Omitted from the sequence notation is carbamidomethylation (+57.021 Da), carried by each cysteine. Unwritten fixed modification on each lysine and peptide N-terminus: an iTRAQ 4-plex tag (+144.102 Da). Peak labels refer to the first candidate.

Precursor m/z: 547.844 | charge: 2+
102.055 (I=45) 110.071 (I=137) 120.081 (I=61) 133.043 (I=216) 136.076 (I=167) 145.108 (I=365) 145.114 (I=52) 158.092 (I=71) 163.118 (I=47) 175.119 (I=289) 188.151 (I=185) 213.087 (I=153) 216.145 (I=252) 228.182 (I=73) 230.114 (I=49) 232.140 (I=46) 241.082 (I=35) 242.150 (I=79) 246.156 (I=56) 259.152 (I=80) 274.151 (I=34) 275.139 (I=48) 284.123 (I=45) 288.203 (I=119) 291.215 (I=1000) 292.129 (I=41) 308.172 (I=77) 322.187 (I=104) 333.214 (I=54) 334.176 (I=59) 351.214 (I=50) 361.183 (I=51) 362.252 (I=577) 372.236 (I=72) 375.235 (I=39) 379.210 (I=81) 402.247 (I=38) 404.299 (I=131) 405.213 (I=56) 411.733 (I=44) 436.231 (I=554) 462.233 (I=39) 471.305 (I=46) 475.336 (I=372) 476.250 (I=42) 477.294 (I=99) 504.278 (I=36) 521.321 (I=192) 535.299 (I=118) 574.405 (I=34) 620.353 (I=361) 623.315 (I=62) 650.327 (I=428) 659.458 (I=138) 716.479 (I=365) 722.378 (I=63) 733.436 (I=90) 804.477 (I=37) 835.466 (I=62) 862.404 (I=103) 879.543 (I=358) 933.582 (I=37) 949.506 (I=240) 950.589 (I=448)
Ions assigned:
291.215,y1
362.252,y2
475.336,y3
659.458,y5
716.479,y6
879.543,y7
216.145,b1
379.210,b2
436.231,b3
620.353,b5
733.436,b6
804.477,b7
188.151,a1
351.214,a2
242.150,internal GLA
334.176,internal YGL
405.213,internal YGLA
136.076,Y immonium
145.108,intact tag
Possible sequences:
1. AYGLALAK	firm
Chemical formula: C46[13C]6H87N11[15N]2O12 | Calculated mass: 1093.6739 Da | Matched intensity: 54% | Cleavages seen: 6 of 7 | Stretches of unproven order: L4-A5

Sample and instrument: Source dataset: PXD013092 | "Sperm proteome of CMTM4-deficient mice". Species of origin: Mus musculus. Cleavage enzyme: trypsin. The instrument in this experiment was Q Exactive.